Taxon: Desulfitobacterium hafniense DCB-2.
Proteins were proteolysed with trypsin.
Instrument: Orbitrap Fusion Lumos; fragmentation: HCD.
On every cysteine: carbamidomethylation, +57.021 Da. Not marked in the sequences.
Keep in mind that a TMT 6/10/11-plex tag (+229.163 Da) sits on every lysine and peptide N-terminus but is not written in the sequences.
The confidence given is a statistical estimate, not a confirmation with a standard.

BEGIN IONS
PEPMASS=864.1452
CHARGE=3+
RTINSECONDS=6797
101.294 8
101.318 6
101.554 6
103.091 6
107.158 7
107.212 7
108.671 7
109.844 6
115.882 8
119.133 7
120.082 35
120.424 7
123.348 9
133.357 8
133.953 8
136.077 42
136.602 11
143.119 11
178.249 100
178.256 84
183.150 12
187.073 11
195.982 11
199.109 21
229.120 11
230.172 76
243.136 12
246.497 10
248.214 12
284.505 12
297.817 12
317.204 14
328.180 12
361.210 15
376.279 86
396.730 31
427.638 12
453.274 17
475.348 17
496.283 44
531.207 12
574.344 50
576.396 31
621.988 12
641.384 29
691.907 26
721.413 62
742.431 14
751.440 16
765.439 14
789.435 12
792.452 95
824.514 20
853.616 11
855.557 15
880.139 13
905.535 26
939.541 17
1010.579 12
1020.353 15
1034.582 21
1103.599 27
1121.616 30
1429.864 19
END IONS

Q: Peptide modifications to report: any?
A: Nope.

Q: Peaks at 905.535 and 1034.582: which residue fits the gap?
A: A gap of 129.047 fits glutamate (E), residue mass 129.043.

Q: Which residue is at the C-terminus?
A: Lysine [K].

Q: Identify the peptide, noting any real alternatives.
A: STGVFALESVTATSADTFTVK
Assignment confidence: secure, 99%

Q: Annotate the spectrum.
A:
376.279,y1
475.348,y2
576.396,y3
824.514,y5
939.541,y6
1010.579,y7
317.204,b1
574.344,b4
721.413,b5
792.452,b6
905.535,b7
1034.582,b8
1121.616,b9
1103.599,b9-H2O
120.082,Imm-F
230.172,cleaved tag

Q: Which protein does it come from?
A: Putative cell wall binding repeat 2-containing protein (Dhaf_4483, B8FWI6), residues 306 to 326.